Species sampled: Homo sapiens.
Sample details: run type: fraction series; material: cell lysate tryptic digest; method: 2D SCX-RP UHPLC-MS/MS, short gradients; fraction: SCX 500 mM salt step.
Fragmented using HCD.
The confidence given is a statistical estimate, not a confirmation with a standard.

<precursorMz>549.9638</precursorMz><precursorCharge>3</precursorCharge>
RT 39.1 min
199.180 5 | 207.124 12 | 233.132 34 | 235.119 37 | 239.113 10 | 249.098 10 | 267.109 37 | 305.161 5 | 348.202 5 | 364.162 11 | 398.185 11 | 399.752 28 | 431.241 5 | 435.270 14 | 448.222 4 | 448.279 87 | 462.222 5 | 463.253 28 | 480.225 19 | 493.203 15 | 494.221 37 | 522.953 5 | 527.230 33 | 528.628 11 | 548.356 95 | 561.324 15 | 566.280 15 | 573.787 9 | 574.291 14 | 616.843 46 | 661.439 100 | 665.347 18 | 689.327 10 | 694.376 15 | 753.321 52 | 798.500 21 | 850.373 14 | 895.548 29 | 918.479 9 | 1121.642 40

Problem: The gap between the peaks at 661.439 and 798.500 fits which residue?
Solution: For a gap of 137.061, the match is histidine (H), with residue mass 137.059.

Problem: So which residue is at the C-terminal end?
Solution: It is arginine (R).

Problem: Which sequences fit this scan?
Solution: M(ox)IHEPEPHILLFR
Probability: 99%

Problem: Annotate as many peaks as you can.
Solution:
- 207.124: int. PH-28
- 233.132: a2
- 235.119: int. PH
- 239.113: int. HE-28
- 249.098: int. HE-18
- 267.109: int. HE
- 305.161: y2-17
- 348.202: int. PHI
- 364.162: int. HEP
- 398.185: b3
- 399.752: y6^2+
- 435.270: y3
- 448.279: y7^2+
- 463.253: y11^3+
- 493.203: int. HEPE
- 494.221: b8^2+
- 527.230: b4
- 528.628: precursor-64^3+
- 548.356: y4
- 561.324: y9^2+
- 616.843: y10-18^2+
- 661.439: y5
- 689.327: b6-64
- 694.376: y11^2+
- 753.321: b6
- 798.500: y6
- 850.373: b7
- 895.548: y7
- 1121.642: y9